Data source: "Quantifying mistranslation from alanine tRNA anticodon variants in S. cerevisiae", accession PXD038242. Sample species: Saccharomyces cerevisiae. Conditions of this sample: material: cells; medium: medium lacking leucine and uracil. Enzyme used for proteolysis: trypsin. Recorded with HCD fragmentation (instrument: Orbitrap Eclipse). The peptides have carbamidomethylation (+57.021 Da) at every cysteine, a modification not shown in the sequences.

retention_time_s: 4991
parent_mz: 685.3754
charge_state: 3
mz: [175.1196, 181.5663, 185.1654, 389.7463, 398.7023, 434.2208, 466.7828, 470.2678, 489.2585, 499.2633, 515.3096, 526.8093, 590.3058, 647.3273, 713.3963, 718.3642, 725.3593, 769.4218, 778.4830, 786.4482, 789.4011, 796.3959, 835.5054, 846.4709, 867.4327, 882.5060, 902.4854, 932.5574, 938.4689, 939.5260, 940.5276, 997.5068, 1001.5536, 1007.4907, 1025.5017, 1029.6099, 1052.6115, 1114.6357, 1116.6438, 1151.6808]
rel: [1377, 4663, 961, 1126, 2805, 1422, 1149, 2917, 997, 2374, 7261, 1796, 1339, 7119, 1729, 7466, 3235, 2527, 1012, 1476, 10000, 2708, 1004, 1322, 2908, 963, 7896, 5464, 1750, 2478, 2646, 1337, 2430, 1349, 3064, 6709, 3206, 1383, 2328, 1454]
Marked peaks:
  175.12 y1 +R
  835.51 y7
  932.56 y8 +P
  466.78 y8++
  1029.61 y9 +P
  515.31 y9++
  1116.64 y10 +S
  499.26 b4
  725.36 b6 +PE
  796.40 b7 +A
  398.70 b7++
  867.43 b8 +A
  434.22 b8++
  938.47 b9 +A
  1025.50 b10 +S
  769.42 y15-H2O++
  1007.49 b10-H2O
  997.51 a10
Proposed sequence: RNDIPEAAASPPSLLSFLR
Est. probability: 99%
Not ruled out: none
Monoisotopic mass: 2053.0956 Da
Precursor mass error: +4.2 ppm
Explained intensity: 43%
Cleavages seen: 9 of 18
From protein: Oxysterol-binding protein homolog 3 (OSH3, P38713)
Taxon: Saccharomyces cerevisiae